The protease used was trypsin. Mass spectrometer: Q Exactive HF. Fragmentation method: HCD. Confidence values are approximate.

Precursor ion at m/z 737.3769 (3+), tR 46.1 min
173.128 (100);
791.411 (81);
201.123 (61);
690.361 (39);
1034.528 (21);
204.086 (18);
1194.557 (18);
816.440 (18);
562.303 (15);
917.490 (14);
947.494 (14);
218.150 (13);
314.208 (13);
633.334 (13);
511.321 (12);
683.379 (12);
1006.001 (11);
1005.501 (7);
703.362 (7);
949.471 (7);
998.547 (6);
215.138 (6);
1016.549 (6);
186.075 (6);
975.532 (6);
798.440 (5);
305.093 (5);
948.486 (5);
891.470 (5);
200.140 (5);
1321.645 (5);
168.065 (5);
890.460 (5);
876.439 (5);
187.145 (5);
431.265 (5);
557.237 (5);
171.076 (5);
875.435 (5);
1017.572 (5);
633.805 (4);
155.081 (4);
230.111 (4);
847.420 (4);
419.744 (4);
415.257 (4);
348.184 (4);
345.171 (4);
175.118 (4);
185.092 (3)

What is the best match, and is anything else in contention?
#1 TVLTGTKDTVC(cam)SGVTGAMNVAK | very strong

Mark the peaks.
173.128 is a(2) | 187.145 is int. LT-CO | 200.140 is y(2)-H2O | 201.123 is b(2) | 215.138 is int. LT | 218.150 is y(2) | 230.111 is int. TGA | 305.093 is int. C(cam)SG | 314.208 is b(3) | 415.257 is b(4) | 431.265 is y(4) | 562.303 is y(5) | 633.334 is y(6) | 690.361 is y(7) | 791.411 is y(8) | 798.440 is b(8)-H2O | 816.440 is b(8) | 890.460 is y(9) | 891.470 is y(9) 13C | 917.490 is b(9) | 947.494 is y(10) | 998.547 is b(10)-H2O | 1005.501 is y(20)(2+) | 1006.001 is y(20)(2+) 13C | 1016.549 is b(10) | 1034.528 is y(11) | 1194.557 is y(12)